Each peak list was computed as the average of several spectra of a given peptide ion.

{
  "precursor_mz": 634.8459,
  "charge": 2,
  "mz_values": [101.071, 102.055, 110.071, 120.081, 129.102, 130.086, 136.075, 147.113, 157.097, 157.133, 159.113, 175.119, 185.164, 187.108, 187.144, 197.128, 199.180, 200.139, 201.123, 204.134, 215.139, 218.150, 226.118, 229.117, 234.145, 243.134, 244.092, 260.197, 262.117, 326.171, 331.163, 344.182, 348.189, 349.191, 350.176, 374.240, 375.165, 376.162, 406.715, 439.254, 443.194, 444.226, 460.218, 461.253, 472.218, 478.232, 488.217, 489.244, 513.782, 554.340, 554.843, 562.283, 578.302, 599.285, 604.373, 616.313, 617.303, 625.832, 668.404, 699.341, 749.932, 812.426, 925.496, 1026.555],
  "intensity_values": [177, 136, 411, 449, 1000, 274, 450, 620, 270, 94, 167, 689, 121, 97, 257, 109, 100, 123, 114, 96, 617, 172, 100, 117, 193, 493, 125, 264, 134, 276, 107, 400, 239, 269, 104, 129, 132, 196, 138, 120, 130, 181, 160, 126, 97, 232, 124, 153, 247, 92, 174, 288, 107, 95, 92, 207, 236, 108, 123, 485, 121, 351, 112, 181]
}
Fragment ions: 147.11 = y1, 218.15 = y2, 562.28 = y5, 699.34 = y6, 350.18 = y6^2+, 812.43 = y7, 406.72 = y7^2+, 1026.56 = y9, 513.78 = y9^2+, 578.30 = y10^2+, 243.13 = b2, 344.18 = b3, 129.10 = y1-H2O, 130.09 = y1-NH3, 200.14 = y2-H2O, 201.12 = y2-NH3, 326.17 = b3-H2O, 439.25 = b4-H2O, 215.14 = a2, 101.07 = Q immonium, 102.06 = E immonium, 110.07 = H immonium
Call: LETILHSEQAK (confident, 99%)
Theoretical neutral mass: 1267.6772 Da | Explained intensity: 48% | Species: Escherichia coli | Order taken from the database: S7-Q9

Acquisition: The sample comes from Escherichia coli. MS/MS fragmentation: HCD.